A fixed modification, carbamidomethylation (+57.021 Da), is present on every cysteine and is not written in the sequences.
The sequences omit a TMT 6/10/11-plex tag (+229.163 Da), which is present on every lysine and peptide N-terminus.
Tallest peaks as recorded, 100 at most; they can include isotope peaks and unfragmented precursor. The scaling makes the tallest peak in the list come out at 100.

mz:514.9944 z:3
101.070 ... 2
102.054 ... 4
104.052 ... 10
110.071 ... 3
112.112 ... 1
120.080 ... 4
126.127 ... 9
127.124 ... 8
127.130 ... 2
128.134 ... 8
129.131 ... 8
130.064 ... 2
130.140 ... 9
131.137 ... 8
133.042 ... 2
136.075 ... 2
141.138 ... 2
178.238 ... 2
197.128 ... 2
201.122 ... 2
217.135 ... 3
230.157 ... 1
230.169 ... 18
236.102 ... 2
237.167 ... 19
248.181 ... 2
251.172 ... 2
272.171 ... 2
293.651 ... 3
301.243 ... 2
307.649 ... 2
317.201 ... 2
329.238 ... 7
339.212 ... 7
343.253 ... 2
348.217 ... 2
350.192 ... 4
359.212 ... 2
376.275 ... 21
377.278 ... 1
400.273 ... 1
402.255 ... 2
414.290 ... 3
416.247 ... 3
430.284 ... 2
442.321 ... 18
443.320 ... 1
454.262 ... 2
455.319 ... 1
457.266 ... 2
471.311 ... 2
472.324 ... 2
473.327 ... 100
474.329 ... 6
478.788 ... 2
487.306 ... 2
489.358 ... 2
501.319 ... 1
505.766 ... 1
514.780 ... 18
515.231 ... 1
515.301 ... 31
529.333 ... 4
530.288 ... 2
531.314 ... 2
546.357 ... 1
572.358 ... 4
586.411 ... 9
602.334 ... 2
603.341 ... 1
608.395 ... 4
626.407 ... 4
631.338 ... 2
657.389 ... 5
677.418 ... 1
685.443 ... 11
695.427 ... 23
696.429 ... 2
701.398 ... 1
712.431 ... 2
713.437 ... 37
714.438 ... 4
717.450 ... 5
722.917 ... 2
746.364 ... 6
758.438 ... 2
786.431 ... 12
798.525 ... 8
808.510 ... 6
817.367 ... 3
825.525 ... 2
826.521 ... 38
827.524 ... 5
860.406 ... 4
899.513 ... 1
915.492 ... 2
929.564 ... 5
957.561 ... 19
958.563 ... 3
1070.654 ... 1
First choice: VLPSSLMLPK (near certain)
Calculated monoisotopic mass: 1541.9621 Da
Matched intensity: 69%
Bond coverage: 8 of 9
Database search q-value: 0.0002
From protein: Citramalyl-CoA lyase (CLYBL, A0ABI7WN51)
Species: Felis catus
Order not shown by the fragments: P3-S4
Explained peaks:
m/z 104.052: imm M
m/z 126.127: reporter ion
m/z 127.124: reporter ion
m/z 127.130: reporter ion
m/z 128.134: reporter ion
m/z 129.131: reporter ion
m/z 130.140: reporter ion
m/z 131.137: reporter ion
m/z 201.122: SL internal
m/z 230.169: intact tag
m/z 237.167: y2++
m/z 301.243: a1
m/z 329.238: b1
m/z 376.275: y1
m/z 377.278: y1 isotope
m/z 442.321: b2
m/z 455.319: y2-H2O
m/z 473.327: y2
m/z 474.329: y2 isotope
m/z 586.411: y3
m/z 608.395: b4-H2O
m/z 626.407: b4
m/z 685.443: a5
m/z 695.427: b5-H2O
m/z 696.429: b5-H2O isotope
m/z 713.437: b5
m/z 714.438: b5 isotope
m/z 717.450: y4
m/z 798.525: a6
m/z 808.510: b6-H2O
m/z 826.521: b6
m/z 827.524: b6 isotope
m/z 929.564: a7
m/z 957.561: b7
m/z 958.563: b7 isotope
m/z 1070.654: b8

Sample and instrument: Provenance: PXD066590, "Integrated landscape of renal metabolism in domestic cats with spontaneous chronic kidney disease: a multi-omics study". Organism: Felis catus. The study profiles metabolic reprogramming in the kidneys of domestic cats with spontaneous chronic kidney disease, comparing healthy controls, early-stage (IRIS 1/2) and late-stage (IRIS 3/4) CKD. Renal cortex and medulla proteomes were measured with TMT 6-plex multiplexing, with pooled reference channels in every set, alongside serum metabolomics and tissue RNA-seq. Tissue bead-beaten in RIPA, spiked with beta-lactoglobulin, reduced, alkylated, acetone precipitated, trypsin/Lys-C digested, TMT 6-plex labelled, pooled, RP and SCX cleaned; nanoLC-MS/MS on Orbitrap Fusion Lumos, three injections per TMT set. Experimental condition: material: kidney cortex. The digestion used trypsin. Measured on Orbitrap Fusion Lumos.